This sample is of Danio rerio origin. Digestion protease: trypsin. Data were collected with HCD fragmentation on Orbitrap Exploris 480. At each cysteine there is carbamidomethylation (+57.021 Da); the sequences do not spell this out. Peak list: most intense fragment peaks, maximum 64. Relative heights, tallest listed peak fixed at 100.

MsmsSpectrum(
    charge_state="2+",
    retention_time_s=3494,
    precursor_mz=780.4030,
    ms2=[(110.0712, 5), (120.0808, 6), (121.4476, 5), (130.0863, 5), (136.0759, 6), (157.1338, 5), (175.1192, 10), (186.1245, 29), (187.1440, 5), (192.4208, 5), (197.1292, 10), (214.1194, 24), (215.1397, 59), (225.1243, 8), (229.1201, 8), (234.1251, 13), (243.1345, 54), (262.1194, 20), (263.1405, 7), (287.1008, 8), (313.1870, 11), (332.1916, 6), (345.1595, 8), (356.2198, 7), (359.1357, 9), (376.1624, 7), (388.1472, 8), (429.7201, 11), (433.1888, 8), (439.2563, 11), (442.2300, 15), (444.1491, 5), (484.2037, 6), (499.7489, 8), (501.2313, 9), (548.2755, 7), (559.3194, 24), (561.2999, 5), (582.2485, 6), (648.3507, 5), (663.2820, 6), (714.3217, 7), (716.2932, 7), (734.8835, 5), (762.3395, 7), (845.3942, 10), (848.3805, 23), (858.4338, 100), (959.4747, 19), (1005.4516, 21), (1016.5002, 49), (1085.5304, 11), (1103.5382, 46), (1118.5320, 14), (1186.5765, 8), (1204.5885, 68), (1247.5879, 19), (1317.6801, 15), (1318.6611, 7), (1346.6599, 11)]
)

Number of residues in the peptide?
The peptide is 15 residues long.

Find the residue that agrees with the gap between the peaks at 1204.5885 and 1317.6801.
Spacing 113.0916 -> leucine or isoleucine (L/I), residue mass 113.0841.

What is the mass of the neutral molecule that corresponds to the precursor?
Mass (neutral) 1558.791 Da, computed as (m/z − 1.00728) × 2.

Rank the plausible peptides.
- EIITSGTPSDAAIQ(deam)R - 95%

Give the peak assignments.
y1: 175.1192
a2: 215.1397
b2-H2O: 225.1243
b2: 243.1345
b3: 356.2198
y8^2: 429.7201
b4-H2O: 439.2563
y10-H2O^2: 499.7489
y5: 559.3194
y8: 858.4338
y9: 959.4747
y10: 1016.5002
y11-H2O: 1085.5304
y11: 1103.5382
y12-H2O: 1186.5765
y12: 1204.5885
y13: 1317.6801

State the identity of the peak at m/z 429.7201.
The ion y8^2 gives the peak at m/z 429.7201; it corresponds to the last 8 residues (PSDAAIQR), charge 2+.

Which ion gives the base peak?
mz=858.4338; ion=y8; description=the last 8 residues (PSDAAIQR), charge 1+

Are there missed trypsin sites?
No missed sites.